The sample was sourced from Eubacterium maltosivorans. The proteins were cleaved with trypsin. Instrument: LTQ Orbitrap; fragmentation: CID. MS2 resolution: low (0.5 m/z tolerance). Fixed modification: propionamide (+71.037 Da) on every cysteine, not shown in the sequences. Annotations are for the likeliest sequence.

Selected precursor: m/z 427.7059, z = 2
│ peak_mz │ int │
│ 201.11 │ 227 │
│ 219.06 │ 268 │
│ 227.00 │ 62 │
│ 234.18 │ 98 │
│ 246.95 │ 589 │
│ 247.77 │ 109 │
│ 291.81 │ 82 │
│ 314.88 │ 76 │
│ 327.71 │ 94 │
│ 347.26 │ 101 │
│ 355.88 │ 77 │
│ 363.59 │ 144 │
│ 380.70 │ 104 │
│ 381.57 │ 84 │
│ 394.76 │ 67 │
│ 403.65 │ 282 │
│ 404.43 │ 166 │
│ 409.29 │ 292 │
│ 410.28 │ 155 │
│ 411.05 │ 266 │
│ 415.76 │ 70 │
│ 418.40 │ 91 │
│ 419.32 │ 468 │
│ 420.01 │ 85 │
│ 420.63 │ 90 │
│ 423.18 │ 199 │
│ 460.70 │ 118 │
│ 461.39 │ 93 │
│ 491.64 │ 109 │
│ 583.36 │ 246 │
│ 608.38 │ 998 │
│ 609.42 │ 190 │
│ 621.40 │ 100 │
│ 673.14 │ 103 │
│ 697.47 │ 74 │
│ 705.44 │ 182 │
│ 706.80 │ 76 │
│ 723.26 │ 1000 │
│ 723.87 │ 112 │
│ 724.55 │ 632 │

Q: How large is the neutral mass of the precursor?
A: Mass (neutral) 853.397 Da, computed as (m/z − 1.00728) × 2.

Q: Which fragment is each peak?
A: 219.06 a2, 234.18 y2, 246.95 b2, 347.26 y3, 461.39 y4, 608.38 y5, 609.42 y5 iso1, 621.40 b5, 723.26 y6

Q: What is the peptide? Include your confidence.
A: MDFNLSK
Certainty: 0.99

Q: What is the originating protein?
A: Acyl-CoA dehydrogenase (CPZ25_015210, A0A4P9CAK9), residues 1 to 7.

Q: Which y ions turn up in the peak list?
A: y2, y3, y4, y5 and y6.

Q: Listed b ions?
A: b2 and b5.